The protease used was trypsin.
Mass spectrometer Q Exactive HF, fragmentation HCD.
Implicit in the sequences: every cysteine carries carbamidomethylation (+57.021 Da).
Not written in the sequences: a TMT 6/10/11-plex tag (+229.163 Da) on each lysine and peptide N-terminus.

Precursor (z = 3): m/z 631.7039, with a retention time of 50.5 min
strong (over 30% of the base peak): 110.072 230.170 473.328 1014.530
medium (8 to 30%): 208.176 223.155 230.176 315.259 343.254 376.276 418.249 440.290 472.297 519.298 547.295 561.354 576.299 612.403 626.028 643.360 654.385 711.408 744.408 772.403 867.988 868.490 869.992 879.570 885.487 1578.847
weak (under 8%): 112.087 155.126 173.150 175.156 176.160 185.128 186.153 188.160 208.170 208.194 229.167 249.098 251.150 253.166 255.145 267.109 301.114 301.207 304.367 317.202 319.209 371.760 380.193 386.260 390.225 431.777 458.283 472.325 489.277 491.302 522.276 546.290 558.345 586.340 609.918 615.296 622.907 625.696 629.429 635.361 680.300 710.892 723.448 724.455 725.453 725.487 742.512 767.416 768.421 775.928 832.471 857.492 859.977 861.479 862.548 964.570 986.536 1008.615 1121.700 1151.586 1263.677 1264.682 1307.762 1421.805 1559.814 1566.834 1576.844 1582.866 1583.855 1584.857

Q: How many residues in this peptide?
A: A total of 12 residues.

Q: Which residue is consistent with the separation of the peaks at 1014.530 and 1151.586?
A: Subtraction gives 137.056, which matches the residue mass of histidine (H) (137.059).

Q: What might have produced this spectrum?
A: LENGELEHIRPK, 0.99

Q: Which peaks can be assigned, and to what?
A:
- y1+, 376.276
- y2+, 473.328
- y3+, 629.429
- y4+, 742.512
- y4++, 371.760
- y5+, 879.570
- y5++, 440.290
- y6+, 1008.615
- y7+, 1121.700
- y7++, 561.354
- y9+, 1307.762
- y9++, 654.385
- y10+, 1421.805
- y10++, 711.408
- y11++, 775.928
- b1+, 343.254
- b2+, 472.297
- b3+, 586.340
- b4+, 643.360
- b5+, 772.403
- b6+, 885.487
- b7+, 1014.530
- b8+, 1151.586
- b8++, 576.299
- b9+, 1264.682
- b10++, 710.892
- y3-NH3+, 612.403
- y4-NH3+, 725.487
- y5-NH3+, 862.548
- y5-NH3++, 431.777
- y11-NH3++, 767.416
- a1+, 315.259
- a3+, 558.345
- a5+, 744.408
- a6+, 857.492
- a7+, 986.536
- prec-H2O+++, 625.696
- prec-NH3+++, 626.028
- internal-HI-CO, 223.155
- internal-EH-H2O, 249.098
- internal-HI, 251.150
- internal-EH, 267.109
- internal-ENG, 301.114
- internal-LEH, 380.193
- Imm-H, 110.072
- Imm-R-NH3, 112.087
- intact tag, 230.170

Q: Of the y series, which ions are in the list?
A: y1, y2, y3, y4, y5, y6, y7, y9, y10 and y11.

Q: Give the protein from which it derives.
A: Platelet-activating factor acetylhydrolase IB subunit alpha1 (PAFAH1B3, Q15102), residues 84 to 95.

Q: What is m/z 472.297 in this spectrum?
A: m/z 472.297 is b2+: the first 2 residues (LE), charge 1+.